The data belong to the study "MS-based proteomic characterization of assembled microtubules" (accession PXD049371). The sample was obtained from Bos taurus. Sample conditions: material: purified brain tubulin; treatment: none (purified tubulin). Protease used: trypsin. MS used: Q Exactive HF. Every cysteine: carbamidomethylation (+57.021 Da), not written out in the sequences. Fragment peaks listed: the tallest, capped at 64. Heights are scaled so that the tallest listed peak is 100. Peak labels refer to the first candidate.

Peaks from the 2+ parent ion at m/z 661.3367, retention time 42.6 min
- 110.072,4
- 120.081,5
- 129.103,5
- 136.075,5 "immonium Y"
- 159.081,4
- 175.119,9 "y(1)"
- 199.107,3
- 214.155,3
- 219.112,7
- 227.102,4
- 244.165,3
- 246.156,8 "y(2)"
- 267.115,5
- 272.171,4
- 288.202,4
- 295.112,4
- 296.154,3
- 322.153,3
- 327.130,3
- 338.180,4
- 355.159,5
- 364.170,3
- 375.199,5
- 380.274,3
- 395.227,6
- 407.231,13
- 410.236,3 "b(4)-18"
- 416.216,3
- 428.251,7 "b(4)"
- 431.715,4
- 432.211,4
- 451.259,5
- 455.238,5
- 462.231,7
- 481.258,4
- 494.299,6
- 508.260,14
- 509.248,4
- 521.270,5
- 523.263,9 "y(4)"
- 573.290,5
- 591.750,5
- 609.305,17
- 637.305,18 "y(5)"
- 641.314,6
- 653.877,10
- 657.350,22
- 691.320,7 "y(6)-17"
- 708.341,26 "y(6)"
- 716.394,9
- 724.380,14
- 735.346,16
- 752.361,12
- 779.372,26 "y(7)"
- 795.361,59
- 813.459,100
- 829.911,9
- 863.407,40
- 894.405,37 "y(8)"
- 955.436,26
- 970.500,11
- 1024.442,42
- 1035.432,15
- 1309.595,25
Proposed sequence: IGKEDAANNYAR (probable)
Calculated monoisotopic mass: 1320.6422 Da | Mass error: +12.6 ppm | Explained intensity: 20% | Order not fixed by the main ion series: I1-E4, N9-Y10